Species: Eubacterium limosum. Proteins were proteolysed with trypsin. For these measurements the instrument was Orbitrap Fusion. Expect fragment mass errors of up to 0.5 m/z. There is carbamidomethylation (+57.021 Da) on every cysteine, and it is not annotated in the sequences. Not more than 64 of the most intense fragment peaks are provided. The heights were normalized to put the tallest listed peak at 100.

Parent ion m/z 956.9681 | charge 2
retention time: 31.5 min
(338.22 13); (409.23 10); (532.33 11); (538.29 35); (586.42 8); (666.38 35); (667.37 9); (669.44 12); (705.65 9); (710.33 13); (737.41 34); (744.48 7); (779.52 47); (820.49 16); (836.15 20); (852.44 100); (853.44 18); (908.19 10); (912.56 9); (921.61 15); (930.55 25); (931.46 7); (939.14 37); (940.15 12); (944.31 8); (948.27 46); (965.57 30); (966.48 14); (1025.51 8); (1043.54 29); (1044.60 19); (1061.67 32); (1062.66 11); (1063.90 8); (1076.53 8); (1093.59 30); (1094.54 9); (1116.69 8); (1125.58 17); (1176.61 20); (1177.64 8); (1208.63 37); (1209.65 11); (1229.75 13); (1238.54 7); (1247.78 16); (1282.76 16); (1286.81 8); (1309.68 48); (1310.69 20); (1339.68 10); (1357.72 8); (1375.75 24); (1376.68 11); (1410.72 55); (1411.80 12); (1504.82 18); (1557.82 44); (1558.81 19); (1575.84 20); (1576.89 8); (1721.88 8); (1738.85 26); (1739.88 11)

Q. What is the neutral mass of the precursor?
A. 1911.922 Da; that is (m/z − 1.00728) times 2.

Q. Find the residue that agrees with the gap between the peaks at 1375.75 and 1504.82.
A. The gap is 129.07, which matches glutamate (E), residue mass 129.04.

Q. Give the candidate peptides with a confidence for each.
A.
#1 ELIFTTDQIDAQEAYR, 0.99

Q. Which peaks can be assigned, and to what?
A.
y2 338.22
y3 409.23
y4 538.29
y5 666.38
y6 737.41
y7 852.44
y8 965.57
y9 1093.59
y10 1208.63
y11 1309.68
y12 1410.72
y13 1557.82
y13++ 779.52
y14++ 836.15
b7 820.49
b9 1061.67
b10 1176.61
b11 1247.78
b12 1375.75
b13 1504.82
b14 1575.84
b15 1738.85
y9-NH3 1076.53
b5-H2O 586.42
b8-H2O 930.55
b9-H2O 1043.54
b11-H2O 1229.75
b12-H2O 1357.72
b15-NH3 1721.88
p-H2O++ 948.27
y5 isotope 667.37
y7 isotope 853.44
y8 isotope 966.48
b9 isotope 1062.66
y9 isotope 1094.54
b10 isotope 1177.64
y10 isotope 1209.65
y11 isotope 1310.69
b12 isotope 1376.68
y12 isotope 1411.80
b14 isotope 1576.89
b15 isotope 1739.88

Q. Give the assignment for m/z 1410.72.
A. Assignment for m/z 1410.72: y12, i.e. the last 12 residues (TTDQIDAQEAYR), charge 1+.

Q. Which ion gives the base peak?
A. The ion y7 accounts for m/z 852.44: the last 7 residues (DAQEAYR), charge 1+.